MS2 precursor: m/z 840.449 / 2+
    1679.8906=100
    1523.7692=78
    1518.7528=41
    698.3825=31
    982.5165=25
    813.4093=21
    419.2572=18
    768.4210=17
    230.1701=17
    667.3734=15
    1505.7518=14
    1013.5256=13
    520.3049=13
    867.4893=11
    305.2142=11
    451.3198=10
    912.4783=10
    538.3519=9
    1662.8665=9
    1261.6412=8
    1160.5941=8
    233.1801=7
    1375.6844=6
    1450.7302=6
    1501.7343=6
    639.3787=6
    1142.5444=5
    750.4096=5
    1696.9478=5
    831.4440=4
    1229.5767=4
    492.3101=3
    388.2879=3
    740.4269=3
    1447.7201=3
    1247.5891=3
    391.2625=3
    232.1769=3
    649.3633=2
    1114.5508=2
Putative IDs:
#1 [TMTpro]-NTFTVDC[Carbamidomethyl]SK[TMTpro] [99%]
Elemental formula: C60[13C]14H120N14[15N]4O23S | Calculated monoisotopic mass: 1678.8846 Da | Matched intensity: 64% | Cleavages seen: 8 of 8
Peak assignments: 305.2142: whole tag; 391.2625: a_1; 419.2572: b_1; 451.3198: y_1; 492.3101: a_2; 520.3049: b_2; 538.3519: y_2; 639.3787: a_3; 649.3633: b_3-H2O; 667.3734: b_3; 698.3825: y_3; 740.4269: a_4; 750.4096: b_4-H2O; 768.4210: b_4; 813.4093: y_4; 831.4440: parent-H2O(2+); 867.4893: b_5; 912.4783: y_5; 982.5165: b_6; 1013.5256: y_6; 1114.5508: a_7; 1142.5444: b_7; 1160.5941: y_7; 1229.5767: b_8; 1261.6412: y_8; 1679.8906: parent

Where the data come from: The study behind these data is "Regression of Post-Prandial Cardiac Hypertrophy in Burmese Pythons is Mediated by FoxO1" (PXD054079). Species: Python bivittatus. Digestion: trypsin. MS used: Q Exactive HF-X. Peaks come from MaxQuant's processed lists, in which most multiply charged fragments are given as 1+.